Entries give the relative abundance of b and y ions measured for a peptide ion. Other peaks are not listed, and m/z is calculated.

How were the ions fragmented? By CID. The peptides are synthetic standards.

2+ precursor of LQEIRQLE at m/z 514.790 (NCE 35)
148.060 30 y1+
242.150 370 b2+
261.145 50 y2+
329.698 20 y5++
371.193 190 b3+
384.722 130 b6++
389.203 30 y3+
441.264 509 b7++
458.248 150 y7++
484.277 90 b4+
545.304 230 y4+
640.378 100 b5+
658.388 250 y5+
768.436 150 b6+
787.431 999 y6+
881.520 220 b7+
915.489 20 y7+

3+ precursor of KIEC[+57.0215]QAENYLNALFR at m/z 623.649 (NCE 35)
242.186 10 b2+
310.679 30 y5++
322.187 260 y2+
365.681 20 b6++
367.221 70 y6++
371.229 40 b3+
430.203 40 b7++
435.271 270 y3+
448.753 80 y7++
487.224 120 b8++
506.309 340 y4+
531.260 50 b4+
568.756 999 b9++
570.296 70 y9++
605.814 60 y10++
620.352 50 y5+
659.318 60 b5+
669.844 10 y11++
682.319 170 b11++
717.838 360 b12++
730.355 60 b6+
733.436 529 y6+
749.859 40 y12++
774.380 370 b13++
814.380 30 y13++
847.914 180 b14++
859.398 120 b7+
870.922 20 y14++
896.499 100 y7+
973.441 120 b8+
1010.542 80 y8+
1136.504 100 b9+
1139.584 10 y9+
1249.588 20 b10+

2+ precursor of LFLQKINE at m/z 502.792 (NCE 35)
148.060 100 y1+
261.160 70 b2+
262.103 579 y2+
315.702 30 b5++
316.174 10 y5++
372.716 70 y6++
374.244 30 b3+
375.187 470 y3+
429.266 310 b7++
446.250 140 y7++
502.302 30 b4+
630.397 689 b5+
631.341 190 y5+
743.481 999 b6+
744.425 340 y6+
857.524 460 b7+
891.493 20 y7+

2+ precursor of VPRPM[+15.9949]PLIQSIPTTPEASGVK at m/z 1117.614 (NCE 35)
461.272 45 y5+
687.367 272 y7+
788.415 91 y8+
920.539 45 b8+
986.515 999 y10+
1019.554 91 y19++
1044.562 91 b20++
1048.597 45 b9+
1068.080 91 y20++
1099.599 272 y11+
1186.631 45 y12+
1248.713 726 b11+
1446.814 45 b13+
1547.861 227 b14+
1773.957 91 b16+
1844.994 45 b17+

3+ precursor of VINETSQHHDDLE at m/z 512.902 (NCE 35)
213.160 70 b2+
456.245 10 b4+
491.198 50 y4+
541.231 30 y9++
605.752 40 y10++
638.781 80 b11++
662.774 999 y11++
695.323 150 b12++
719.316 180 y12++

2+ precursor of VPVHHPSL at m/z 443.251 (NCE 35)
197.128 60 b2+
219.134 30 y2+
296.197 30 b3+
316.187 380 y3+
334.187 30 b6++
345.190 70 y6++
377.703 220 b7++
393.716 999 y7++
433.256 250 b4+
453.246 30 y4+
570.315 390 b5+
590.305 90 y5+
689.373 140 y6+
754.399 10 b7+
786.426 70 y7+